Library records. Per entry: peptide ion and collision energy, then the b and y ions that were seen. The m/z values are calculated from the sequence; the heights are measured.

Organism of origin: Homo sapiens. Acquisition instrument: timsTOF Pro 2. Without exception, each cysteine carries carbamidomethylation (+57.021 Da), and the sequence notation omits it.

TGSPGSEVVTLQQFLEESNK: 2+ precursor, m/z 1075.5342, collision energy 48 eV
343.1612	79	b4
348.1877	47	y3
477.2303	79	y4
606.2729	58	y5
715.3257	53	b8
719.3570	55	y6
814.3941	64	b9
866.4254	64	y7
915.4418	23	b10
994.4840	69	y8
1028.5259	43	b11
1122.5426	59	y9
1156.5845	42	b12
1336.6743	31	y11
1435.7427	100	y12
1534.8112	36	y13

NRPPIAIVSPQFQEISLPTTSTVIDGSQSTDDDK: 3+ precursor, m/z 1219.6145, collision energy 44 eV
377.1667	41	y3
649.3780	51	b6
680.2733	35	y6
762.4621	32	b7
789.4254	57	b14++
845.9674	24	b15++
861.5305	24	b8
883.9000	90	y17++
889.4834	24	b16++
940.4420	22	y18++
946.0255	100	b17++
948.5625	60	b9
952.3854	20	y9
983.9580	29	y19++
994.5518	30	b18++
1180.4965	31	y11
1239.1736	24	b23++
1242.5848	41	y23++
1467.6445	15	y14

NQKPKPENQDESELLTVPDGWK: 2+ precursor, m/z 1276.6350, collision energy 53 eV
371.2037	85	b3
390.2136	100	y3
596.3515	58	b5
602.2933	88	y5
701.3617	50	y6
822.4468	38	b7
915.4935	81	y8
1308.6179	35	b11
1524.6925	40	b13

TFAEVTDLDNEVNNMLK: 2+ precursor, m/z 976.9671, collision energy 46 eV
249.1234	61	b2
320.1605	80	b3
391.2374	51	y3
449.2031	100	b4
505.2803	51	y4
548.2715	40	b5
619.3232	48	y5
649.3192	28	b6
718.3916	47	y6
764.3461	12	b7
847.4342	49	y7
877.4302	42	b8
961.4771	34	y8
1076.5040	67	y9
1189.5881	20	y10
1304.6151	44	y11
1405.6627	48	y12
1504.7312	44	y13
1633.7738	34	y14

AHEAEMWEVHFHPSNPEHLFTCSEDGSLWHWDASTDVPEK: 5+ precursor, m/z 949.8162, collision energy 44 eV
338.1459	62	b3
373.2082	69	y3
684.2955	34	b11++
846.4203	44	y8
950.4152	100	b16++
1147.5266	53	y10
1234.0289	41	y21++
1504.6427	25	b12

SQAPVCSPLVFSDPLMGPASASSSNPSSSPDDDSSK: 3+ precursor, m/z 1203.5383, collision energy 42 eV
618.2548	80	y12++
661.7708	73	y13++
705.2868	29	y14++
730.3188	51	b7
763.3104	79	y7
850.3425	52	y8
937.3745	42	y9
940.3931	48	y20++
940.4557	43	b9
1024.4065	27	y10
1039.5240	100	b10
1121.4594	89	y11
1212.0112	68	y25++
1285.5454	67	y26++
1388.6515	6	b13
1409.5663	13	y14
1483.6641	37	y30++

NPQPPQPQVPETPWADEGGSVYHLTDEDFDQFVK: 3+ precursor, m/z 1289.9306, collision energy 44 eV
340.1616	58	b3
662.3256	42	b6
783.4036	66	y6
887.4370	100	b8
898.4305	74	y7
978.9523	81	y17++
986.5054	36	b9
1313.6484	57	b12
1596.7805	81	b14
1603.7332	54	y28++

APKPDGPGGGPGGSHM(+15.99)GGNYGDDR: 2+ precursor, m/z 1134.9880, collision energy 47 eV
290.1459	83	y2
297.1921	80	b3
462.1943	85	y4
509.2718	71	b5
566.2933	72	b6
625.2576	49	y5
663.3461	46	b7
739.3005	55	y6
834.4105	62	b10
853.3435	50	y8
1137.4377	28	y10
1281.4913	23	y12
1435.5656	100	y14

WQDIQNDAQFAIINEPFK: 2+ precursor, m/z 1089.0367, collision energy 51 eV
315.1452	66	b2
391.2340	70	y3
430.1721	63	b3
520.2766	98	y4
543.2562	36	b4
634.3195	72	y5
671.3148	36	b5
747.4036	100	y6
860.4876	38	y7
931.5247	48	y8
971.4218	82	b8
1078.5931	39	y9
1099.4803	36	b9
1317.5858	33	b11

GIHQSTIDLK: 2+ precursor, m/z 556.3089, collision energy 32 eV
260.1969	16	y2
308.1717	33	b3
375.2238	36	y3
436.2303	62	b4
488.3079	24	y4
523.2623	39	b5
589.3555	30	y5
624.3100	16	b6
676.3876	100	y6
737.3940	26	b7
804.4462	68	y7
852.4210	40	b8
941.5051	26	y8
965.5051	15	b9

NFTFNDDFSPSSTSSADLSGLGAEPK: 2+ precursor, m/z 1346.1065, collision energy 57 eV
262.1186	49	b2
373.2082	95	y3
501.2668	43	y5
671.3723	100	y7
739.3046	66	b6
758.4043	34	y8
854.3315	63	b7
871.4883	61	y9
1088.4320	37	b9